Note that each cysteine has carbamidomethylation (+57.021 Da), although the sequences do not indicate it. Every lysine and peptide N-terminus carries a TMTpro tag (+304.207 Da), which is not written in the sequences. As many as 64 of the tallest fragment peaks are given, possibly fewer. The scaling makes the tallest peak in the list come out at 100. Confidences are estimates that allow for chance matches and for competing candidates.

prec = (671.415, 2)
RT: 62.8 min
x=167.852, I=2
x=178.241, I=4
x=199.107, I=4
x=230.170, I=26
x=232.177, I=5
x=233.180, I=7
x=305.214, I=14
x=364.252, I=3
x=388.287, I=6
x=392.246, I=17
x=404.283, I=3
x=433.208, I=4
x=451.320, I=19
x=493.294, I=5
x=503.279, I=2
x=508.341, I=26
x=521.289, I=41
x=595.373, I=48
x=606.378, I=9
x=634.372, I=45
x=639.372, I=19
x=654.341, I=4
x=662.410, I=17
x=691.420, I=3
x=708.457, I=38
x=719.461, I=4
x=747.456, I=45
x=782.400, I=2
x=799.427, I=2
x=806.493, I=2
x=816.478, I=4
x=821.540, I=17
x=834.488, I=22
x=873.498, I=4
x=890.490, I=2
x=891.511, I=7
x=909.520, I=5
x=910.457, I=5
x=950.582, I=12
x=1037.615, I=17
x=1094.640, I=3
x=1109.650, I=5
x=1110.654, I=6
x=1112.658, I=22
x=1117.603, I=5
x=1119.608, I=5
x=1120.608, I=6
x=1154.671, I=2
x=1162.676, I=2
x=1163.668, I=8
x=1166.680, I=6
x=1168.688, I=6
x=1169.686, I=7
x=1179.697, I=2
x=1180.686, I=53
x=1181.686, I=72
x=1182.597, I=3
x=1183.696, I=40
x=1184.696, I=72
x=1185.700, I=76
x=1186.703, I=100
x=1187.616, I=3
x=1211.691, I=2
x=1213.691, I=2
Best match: SEILSGK
Confidence: 99%
Species: Homo sapiens
Ions assigned: {"intact tag": 305.214, "a1": 364.252, "b1": 392.246, "y1": 451.320, "a2": 493.294, "b2-H2O": 503.279, "y2": 508.341, "b2": 521.289, "y3": 595.373, "a3": 606.378, "b3": 634.372, "parent-H2O 2+": 662.410, "y4": 708.457, "a4": 719.461, "b4": 747.456, "a5": 806.493, "b5-H2O": 816.478, "y5": 821.540, "b5": 834.488, "b6-H2O": 873.498, "b6": 891.511, "y6": 950.582}

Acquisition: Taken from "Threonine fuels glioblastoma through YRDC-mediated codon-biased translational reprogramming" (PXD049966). Material from Homo sapiens was analysed. The study asks how threonine and the tRNA t6A-modifying enzyme YRDC support elevated translation in glioblastoma stem cells. Proteomes of patient-derived glioblastoma stem cells grown in control or threonine-altered medium were compared using multiplexed TMTpro labelling. Cell pellets lysed in NP-40 buffer with protease and phosphatase inhibitors; 50 µg protein trypsin-digested, TMTpro labelled, fractionated, and analysed on an Orbitrap Fusion Lumos with MS2 acquisition. The enzyme used for digestion was trypsin. MS2 spectra: HCD, acquired on Orbitrap Fusion Lumos.